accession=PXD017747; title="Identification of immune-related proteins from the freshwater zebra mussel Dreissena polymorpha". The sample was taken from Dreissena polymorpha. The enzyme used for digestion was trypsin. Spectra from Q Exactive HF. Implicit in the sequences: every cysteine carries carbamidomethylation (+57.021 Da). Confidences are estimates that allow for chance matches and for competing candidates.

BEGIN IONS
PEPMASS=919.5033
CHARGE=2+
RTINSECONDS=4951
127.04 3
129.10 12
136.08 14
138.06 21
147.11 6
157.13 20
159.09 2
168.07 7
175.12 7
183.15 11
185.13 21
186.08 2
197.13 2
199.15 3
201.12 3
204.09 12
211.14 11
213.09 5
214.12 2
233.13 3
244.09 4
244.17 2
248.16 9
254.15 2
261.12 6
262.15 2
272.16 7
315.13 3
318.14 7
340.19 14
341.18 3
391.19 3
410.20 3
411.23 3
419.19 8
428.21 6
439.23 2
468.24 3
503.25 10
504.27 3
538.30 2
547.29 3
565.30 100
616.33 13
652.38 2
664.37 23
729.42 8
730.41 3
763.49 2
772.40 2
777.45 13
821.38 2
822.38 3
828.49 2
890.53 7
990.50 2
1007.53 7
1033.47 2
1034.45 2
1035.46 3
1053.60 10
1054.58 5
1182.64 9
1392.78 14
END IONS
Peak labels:
147.11 y1
248.16 y2
411.23 y3
468.24 y4
565.30 y5
664.37 y6
777.45 y7
890.53 y8
1053.60 y9
1182.64 y10
1392.78 y12
185.13 b2
272.16 b3
129.10 y1-H2O
547.29 y5-H2O
254.15 b3-H2O
341.18 b4-H2O
428.21 b5-H2O
157.13 a2
244.17 a3
183.15 PL-CO internal
197.13 VP internal
201.12 LS internal
211.14 PL internal
318.14 PGY internal
340.19 PLE internal
419.19 PGYT internal
503.25 PLEY internal
616.33 PLEYI internal
729.42 PLEYII internal
136.08 Imm-Y
Possible peptides: {"ALSSSPLEYIIVPGYTK": "very high, 99%"}
PTMs: none
Elemental formula: C86H136N18O26
Mass error: +2.6 ppm
Explained intensity: 74%
Bond coverage: 13 of 16
Neutral mass: 1836.992 Da
Stretches of unproven order: A1-L2, P6-L7